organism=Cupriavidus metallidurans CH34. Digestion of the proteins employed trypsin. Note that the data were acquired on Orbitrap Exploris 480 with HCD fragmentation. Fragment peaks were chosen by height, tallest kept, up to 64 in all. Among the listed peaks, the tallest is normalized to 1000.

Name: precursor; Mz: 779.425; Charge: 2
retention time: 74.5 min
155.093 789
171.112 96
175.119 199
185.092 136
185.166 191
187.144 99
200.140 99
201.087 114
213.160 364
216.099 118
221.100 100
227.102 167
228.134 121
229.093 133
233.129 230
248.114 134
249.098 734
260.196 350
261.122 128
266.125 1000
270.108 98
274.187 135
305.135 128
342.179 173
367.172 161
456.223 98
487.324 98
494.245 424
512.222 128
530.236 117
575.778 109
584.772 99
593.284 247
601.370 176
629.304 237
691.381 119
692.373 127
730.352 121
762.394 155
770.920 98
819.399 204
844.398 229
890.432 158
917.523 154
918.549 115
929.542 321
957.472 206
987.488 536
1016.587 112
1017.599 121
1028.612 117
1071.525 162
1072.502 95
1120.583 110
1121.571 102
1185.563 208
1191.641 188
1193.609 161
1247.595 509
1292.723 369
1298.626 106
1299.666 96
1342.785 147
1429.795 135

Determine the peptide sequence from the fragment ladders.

In neutral form, the 2+ precursor at m/z 779.425 has a mass of 1556.835 Da.

y ladder, read from the C-terminal end, beginning with water plus a proton (19.018):
y2 260.196: +241.178 = a gap that could be K + L/I
y4 487.324: +227.128 = a gap that could be A + R, or L/I + N, or Q + V
y5 601.370: +114.046 = N
y(n) 929.542: +328.172 = a stretch of undetermined residues
y(n) 1028.612: +99.070 = V
y(n) 1292.723: +264.111 = a gap that could be T + Y
Beyond the last y ion, up to the whole peptide (MH+): 265.12 = a gap that could be H + Q

Here is the b series, read from the N-terminus and starting from a proton (1.007):
b2 266.125: +265.118 = a gap that could be H + Q
b3 367.172: +101.047 = T
b4 530.236: +163.064 = Y
b5 629.304: +99.068 = V
b6 730.352: +101.048 = T
b7 844.398: +114.046 = N
b8 957.472: +113.074 = L/I
b9 1071.525: +114.053 = N
b10 1185.563: +114.038 = N
Between the last b ion and the whole peptide (MH+ - H2O): 354.27 = a stretch of undetermined residues

Given the precursor mass, the b ion at 1185.563 and the y ion at 260.196 break bonds that are 113.09 apart: L/I

Result: [265.118 Da]TYVTNLNNL[241.178 Da], incomplete where a mass is shown. L is written for L/I.

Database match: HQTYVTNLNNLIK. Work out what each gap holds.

265.118 Da is HQ, whose residues add up to 265.117.
241.178 Da is IK, whose residues add up to 241.179.
Calculated mass 1556.831 Da; observed 1556.835 Da.

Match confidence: almost certain, 99%
Annotated peaks: 260.20 (y2), 487.32 (y4), 601.37 (y5), 929.54 (y8), 1028.61 (y9), 1292.72 (y11), 266.13 (b2), 367.17 (b3), 530.24 (b4), 629.30 (b5), 730.35 (b6), 844.40 (b7), 957.47 (b8), 1071.53 (b9), 1185.56 (b10), 593.28 (b10²⁺), 248.11 (b2-H2O), 249.10 (b2-NH3), 512.22 (b4-H2O), 584.77 (b10-NH3²⁺), 200.14 (internal-NL-CO), 216.10 (internal-TN), 228.13 (internal-NL), 229.09 (internal-NN), 342.18 (internal-NLN), 456.22 (internal-NLNN)